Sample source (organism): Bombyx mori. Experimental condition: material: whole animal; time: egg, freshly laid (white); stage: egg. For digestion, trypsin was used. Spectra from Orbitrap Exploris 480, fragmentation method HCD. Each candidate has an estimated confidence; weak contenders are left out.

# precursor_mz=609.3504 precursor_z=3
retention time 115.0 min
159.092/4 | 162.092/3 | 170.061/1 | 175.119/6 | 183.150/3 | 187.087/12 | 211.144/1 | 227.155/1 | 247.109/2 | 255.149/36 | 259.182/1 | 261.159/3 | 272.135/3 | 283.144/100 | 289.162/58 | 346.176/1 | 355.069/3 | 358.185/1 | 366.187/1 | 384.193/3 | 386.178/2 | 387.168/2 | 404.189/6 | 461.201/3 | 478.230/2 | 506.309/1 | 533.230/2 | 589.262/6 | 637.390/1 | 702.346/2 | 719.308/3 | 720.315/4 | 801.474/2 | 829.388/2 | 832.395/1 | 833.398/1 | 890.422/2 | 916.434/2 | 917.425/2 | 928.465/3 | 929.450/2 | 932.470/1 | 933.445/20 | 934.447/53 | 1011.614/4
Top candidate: (+26.02)-YGVDQLIPLLAELVEK
Assignment confidence: 40%
Alternatives: none of these (60%)
Matched peaks: 162.092 (a(1)) | 247.109 (b(2)) | 346.176 (b(3)) | 461.201 (b(4)) | 506.309 (y(9)^2) | 589.262 (b(5)) | 702.346 (b(6)) | 801.474 (y(7)) | 1011.614 (y(9))